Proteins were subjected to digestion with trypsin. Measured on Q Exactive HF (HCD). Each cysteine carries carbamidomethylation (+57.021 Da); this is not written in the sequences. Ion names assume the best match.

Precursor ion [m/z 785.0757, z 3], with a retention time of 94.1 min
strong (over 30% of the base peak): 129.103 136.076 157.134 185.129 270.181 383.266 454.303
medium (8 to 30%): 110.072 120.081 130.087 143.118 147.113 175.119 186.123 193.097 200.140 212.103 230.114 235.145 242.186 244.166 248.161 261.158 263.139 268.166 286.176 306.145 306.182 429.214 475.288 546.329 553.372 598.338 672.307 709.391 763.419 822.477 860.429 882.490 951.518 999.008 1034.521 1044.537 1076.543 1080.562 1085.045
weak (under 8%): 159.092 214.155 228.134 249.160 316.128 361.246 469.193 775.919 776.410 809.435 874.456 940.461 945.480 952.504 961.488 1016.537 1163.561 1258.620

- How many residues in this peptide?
  21 amino acid residues.

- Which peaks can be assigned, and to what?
  147.113 -> y1+ +K, 248.161 -> y2+ +T, 361.246 -> y3+ +L, 475.288 -> y4+ +N, 546.329 -> y5+ +A, 709.391 -> y6+ +Y, 822.477 -> y7+ +L, 951.518 -> y8+ +E, 1080.562 -> y9+ +E, 999.008 -> y17++, 1034.521 -> y18++ +A, 1085.045 -> y19++ +T, 185.129 -> b2+ +AI, 286.176 -> b3+ +T, 945.480 -> b9+, 129.103 -> y1-H2O+, 130.087 -> y1-NH3+, 961.488 -> y16-H2O++, 1076.543 -> y19-NH3++, 268.166 -> b3-H2O+, 157.134 -> a2+, 212.103 -> int. TAG-H2O, 230.114 -> int. TAG, 136.076 -> Imm-Y

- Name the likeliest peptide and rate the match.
  #1 AITAGDRPYVTQEELYANLTK (0.99)

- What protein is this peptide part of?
  Spectrin alpha chain (GEV33_009626, A0A8J6HEM6), residues 2357 to 2377.

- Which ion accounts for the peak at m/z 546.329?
  Ion: y5+. m/z: 546.329. Corresponds to the last 5 residues (ANLTK), charge 1+.